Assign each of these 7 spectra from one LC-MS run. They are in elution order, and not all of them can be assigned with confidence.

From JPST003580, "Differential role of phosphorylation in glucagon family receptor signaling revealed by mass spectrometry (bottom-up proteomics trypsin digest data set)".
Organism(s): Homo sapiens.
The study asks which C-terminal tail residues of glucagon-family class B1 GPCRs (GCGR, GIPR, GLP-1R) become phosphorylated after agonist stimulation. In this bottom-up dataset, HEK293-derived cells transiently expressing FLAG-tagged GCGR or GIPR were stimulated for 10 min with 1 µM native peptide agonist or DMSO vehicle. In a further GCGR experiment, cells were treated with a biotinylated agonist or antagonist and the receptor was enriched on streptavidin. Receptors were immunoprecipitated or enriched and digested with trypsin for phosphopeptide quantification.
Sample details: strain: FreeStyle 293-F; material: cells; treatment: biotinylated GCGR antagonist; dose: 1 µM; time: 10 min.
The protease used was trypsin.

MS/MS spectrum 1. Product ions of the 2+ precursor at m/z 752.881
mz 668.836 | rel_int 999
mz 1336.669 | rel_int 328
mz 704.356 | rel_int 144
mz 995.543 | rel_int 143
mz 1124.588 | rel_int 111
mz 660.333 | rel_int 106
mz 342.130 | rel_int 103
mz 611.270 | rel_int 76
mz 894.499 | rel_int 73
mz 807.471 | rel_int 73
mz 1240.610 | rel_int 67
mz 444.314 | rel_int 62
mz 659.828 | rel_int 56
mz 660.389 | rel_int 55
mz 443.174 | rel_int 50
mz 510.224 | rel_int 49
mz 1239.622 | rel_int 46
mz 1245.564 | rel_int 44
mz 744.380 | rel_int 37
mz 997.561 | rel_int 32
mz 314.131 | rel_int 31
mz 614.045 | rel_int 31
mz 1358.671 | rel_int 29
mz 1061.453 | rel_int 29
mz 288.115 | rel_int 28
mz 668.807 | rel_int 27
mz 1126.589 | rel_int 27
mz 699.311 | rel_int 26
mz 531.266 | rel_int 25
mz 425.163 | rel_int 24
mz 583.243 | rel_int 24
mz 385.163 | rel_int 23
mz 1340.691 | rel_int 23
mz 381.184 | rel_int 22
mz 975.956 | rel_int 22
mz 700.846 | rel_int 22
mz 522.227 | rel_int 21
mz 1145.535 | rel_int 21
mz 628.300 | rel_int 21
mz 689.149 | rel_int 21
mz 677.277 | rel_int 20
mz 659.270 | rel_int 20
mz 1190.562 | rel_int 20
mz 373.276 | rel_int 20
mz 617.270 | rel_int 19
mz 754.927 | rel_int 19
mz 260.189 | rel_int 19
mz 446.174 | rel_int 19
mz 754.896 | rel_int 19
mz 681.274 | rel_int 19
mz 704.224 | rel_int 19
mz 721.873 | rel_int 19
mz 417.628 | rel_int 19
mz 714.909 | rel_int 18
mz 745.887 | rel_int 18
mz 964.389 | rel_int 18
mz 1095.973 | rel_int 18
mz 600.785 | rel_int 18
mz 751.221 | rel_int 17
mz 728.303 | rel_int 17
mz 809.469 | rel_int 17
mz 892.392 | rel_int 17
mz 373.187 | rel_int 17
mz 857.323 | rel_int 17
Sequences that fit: no confident match

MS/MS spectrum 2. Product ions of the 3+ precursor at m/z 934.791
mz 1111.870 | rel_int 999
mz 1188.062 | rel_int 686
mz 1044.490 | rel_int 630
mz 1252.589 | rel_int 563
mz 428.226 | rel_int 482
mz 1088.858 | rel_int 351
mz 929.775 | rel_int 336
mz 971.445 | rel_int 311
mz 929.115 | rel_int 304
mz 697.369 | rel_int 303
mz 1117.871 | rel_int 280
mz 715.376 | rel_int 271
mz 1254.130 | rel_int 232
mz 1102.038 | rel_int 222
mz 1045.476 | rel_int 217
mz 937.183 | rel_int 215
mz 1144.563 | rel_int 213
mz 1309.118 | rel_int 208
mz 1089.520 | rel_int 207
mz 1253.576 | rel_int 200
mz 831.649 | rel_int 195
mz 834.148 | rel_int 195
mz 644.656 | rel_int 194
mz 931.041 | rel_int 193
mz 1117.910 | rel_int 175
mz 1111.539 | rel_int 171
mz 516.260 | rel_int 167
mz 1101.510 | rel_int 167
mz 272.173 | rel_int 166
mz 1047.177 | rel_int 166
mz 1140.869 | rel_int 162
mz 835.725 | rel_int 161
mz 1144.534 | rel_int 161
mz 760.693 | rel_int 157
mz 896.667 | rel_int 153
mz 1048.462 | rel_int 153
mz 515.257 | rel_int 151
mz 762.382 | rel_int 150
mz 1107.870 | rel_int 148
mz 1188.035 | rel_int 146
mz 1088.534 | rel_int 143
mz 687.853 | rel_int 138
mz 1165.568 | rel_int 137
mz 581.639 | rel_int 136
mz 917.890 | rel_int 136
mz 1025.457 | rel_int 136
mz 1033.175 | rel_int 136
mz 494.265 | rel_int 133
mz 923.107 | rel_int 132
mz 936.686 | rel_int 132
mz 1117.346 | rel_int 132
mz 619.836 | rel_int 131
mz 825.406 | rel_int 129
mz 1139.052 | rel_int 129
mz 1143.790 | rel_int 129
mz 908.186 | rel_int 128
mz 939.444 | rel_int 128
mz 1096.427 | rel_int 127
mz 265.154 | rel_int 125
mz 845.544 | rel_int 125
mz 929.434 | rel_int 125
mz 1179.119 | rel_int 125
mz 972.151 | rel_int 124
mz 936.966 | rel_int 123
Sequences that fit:
1) WLQSSIFSGGLQTSQIHYSYNEEK [low, 60%]
Assignments:
- 272.173: a2
- 428.226: b3
- 515.257: b4
- 697.369: b6-H2O
- 715.376: b6
- 929.115: parent-NH3^3
- 1044.490: y18^2
- 1144.534: y20^2
- 1188.062: y21^2

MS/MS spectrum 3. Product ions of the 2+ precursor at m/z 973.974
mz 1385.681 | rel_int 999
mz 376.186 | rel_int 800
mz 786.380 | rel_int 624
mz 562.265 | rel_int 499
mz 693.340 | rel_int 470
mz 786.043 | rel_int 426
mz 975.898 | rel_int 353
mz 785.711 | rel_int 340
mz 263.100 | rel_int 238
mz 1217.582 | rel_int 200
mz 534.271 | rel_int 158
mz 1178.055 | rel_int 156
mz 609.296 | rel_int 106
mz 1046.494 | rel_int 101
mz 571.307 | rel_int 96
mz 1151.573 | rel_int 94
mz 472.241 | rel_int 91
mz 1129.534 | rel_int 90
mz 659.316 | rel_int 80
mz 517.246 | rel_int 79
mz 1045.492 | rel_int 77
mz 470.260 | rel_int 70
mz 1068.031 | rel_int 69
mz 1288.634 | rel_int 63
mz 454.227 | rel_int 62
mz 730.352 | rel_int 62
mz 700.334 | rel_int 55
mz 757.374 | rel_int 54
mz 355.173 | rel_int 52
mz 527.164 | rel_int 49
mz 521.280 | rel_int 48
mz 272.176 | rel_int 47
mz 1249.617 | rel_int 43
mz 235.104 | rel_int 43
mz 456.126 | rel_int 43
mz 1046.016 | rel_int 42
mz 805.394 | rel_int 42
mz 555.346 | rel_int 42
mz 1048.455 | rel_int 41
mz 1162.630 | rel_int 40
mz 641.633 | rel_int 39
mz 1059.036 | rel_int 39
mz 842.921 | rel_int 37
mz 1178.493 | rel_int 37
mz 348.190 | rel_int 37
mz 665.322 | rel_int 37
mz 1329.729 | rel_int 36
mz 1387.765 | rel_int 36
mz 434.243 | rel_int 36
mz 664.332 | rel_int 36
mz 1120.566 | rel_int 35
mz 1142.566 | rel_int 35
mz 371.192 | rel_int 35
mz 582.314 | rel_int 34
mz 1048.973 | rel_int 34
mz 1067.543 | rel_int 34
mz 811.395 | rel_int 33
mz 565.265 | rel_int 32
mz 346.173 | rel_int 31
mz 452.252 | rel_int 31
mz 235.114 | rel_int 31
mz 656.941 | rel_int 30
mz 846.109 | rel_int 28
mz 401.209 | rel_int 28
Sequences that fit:
1) DFLWPAPNEEQVTC(cam)LK [high, 90%]
Assignments:
- 235.104: a2
- 263.100: b2
- 348.190: a3
- 355.173: internal WPA
- 376.186: b3
- 521.280: y4
- 534.271: a4
- 562.265: b4
- 609.296: y10^2
- 659.316: b5
- 693.340: y12^2
- 730.352: b6
- 786.380: y13^2
- 842.921: y14^2
- 1217.582: y10
- 1385.681: y12

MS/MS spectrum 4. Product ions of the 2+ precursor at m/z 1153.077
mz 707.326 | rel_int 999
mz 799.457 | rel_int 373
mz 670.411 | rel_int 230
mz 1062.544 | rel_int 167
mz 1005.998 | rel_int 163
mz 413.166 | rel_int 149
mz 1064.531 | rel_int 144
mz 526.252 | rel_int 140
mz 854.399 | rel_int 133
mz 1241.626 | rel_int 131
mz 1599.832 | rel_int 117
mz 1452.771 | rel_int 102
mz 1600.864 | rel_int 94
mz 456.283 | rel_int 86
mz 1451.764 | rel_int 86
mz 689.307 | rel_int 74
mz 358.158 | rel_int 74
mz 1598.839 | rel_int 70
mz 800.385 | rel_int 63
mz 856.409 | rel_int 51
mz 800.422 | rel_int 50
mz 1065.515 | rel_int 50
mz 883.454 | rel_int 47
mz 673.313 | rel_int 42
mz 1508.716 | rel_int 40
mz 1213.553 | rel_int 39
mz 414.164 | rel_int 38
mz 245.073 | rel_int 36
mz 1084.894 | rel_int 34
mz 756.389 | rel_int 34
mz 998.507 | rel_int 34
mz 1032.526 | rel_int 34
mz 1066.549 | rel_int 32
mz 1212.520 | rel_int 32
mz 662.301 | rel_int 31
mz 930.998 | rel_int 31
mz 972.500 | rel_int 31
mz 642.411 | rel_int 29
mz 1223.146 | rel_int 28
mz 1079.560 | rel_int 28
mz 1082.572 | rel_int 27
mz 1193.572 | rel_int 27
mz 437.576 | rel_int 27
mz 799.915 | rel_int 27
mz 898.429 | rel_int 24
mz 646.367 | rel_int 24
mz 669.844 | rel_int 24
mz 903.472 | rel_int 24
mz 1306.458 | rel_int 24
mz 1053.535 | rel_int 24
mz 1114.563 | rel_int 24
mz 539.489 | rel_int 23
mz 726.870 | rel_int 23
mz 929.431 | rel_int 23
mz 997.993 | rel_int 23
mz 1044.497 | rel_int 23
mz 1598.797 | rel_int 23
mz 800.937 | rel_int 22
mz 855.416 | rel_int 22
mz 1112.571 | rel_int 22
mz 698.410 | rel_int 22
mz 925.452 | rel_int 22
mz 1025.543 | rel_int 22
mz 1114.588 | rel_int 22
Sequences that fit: not identified

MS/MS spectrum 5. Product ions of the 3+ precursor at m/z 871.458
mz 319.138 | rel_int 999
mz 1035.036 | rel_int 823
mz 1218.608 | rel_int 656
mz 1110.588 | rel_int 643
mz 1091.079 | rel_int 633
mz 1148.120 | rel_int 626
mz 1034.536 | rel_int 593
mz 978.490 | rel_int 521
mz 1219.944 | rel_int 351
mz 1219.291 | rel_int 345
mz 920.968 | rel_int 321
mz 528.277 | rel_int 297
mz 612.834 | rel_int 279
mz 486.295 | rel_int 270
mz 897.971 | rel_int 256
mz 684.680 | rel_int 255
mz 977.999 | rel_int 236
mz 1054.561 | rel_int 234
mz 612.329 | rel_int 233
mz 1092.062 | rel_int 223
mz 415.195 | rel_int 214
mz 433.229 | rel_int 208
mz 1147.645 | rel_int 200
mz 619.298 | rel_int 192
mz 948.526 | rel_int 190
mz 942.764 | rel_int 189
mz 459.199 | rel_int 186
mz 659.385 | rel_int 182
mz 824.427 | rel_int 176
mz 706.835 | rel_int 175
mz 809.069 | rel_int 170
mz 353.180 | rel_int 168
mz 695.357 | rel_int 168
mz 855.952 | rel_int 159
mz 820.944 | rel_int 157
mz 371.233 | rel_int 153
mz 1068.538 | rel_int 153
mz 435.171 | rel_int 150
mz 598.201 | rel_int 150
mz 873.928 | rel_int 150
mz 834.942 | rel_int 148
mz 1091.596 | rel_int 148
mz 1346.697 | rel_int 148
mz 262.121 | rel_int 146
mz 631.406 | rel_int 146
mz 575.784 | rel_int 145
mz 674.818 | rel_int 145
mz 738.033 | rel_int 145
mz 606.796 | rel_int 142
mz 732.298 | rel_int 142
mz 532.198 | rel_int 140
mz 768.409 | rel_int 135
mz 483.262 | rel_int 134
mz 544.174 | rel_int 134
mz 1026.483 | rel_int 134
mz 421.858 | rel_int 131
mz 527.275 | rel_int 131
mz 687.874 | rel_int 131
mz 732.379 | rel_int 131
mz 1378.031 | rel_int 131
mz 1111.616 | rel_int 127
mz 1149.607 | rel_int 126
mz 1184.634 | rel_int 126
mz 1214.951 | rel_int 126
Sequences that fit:
1) NGFLLLNDSNTTVLGGEVEHLIEK [high, 90%]
Assignments:
- 319.138: b3
- 371.233: y3-H2O
- 415.195: b4-NH3
- 527.275: y9^2
- 528.277: b5-NH3
- 612.329: y11^2
- 612.834: y11^2+i
- 920.968: y17^2
- 977.999: y18^2
- 1034.536: y19^2
- 1035.036: y19^2+i
- 1091.079: y20^2
- 1110.588: y10

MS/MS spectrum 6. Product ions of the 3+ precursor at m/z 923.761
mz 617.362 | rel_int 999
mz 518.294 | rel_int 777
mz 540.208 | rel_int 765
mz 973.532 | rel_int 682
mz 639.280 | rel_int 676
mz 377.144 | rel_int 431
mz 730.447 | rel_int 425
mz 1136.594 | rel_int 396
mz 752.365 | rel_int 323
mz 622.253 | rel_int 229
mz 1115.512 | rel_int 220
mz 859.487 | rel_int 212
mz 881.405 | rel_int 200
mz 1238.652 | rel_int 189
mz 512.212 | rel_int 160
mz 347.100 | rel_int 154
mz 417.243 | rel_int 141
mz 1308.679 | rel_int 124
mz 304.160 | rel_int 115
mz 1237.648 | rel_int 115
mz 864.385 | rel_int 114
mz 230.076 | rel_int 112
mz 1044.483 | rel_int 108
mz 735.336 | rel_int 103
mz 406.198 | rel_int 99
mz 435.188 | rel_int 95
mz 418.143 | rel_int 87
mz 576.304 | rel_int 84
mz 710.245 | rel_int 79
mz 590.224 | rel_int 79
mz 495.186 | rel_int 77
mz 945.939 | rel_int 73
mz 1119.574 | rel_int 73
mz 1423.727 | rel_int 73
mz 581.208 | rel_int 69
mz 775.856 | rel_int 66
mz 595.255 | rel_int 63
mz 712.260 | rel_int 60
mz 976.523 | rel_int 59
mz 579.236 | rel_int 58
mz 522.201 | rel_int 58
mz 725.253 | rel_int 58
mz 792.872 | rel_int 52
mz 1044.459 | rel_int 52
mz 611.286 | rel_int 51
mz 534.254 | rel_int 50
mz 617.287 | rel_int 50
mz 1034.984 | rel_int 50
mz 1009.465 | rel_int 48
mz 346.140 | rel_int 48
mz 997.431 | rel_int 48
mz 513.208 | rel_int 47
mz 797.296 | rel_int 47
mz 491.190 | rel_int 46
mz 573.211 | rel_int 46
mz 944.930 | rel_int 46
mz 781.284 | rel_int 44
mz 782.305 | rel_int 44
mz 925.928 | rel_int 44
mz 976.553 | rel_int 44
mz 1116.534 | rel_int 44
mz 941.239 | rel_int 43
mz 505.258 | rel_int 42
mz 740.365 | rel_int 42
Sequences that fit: unassigned

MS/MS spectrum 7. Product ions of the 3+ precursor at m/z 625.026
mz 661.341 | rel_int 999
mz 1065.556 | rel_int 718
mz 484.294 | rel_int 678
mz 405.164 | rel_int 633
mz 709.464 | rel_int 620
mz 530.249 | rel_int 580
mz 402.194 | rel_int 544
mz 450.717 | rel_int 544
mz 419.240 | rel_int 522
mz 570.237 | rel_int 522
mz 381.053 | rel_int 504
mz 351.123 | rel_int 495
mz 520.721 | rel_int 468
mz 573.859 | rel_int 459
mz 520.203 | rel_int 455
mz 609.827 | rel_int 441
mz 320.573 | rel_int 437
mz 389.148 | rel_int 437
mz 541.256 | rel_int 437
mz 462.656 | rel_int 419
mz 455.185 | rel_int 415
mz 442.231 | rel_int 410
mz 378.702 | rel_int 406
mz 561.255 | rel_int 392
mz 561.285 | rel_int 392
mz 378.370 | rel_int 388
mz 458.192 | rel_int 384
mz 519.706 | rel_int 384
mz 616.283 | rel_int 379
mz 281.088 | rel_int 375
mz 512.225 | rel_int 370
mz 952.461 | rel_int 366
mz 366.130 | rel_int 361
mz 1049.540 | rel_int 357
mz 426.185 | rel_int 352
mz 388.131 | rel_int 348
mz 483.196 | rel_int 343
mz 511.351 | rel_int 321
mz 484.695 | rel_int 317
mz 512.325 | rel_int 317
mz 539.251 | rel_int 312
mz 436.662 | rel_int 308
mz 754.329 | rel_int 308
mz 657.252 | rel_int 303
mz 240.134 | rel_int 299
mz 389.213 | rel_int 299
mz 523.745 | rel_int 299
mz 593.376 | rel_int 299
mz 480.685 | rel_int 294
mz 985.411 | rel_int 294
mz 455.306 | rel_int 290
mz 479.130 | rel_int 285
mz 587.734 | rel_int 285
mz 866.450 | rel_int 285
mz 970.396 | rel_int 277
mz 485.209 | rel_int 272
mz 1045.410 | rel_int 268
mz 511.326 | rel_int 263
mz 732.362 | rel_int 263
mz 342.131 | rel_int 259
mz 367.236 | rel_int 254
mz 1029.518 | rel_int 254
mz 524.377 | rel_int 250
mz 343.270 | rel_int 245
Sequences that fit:
1) ILQGVVVVLSGFQNPFR [high, 90%]
Assignments:
- 419.240: y3
- 511.326: b5
- 593.376: b6-NH3
- 661.341: y5
- 709.464: b7
- 952.461: y8
- 1065.556: y9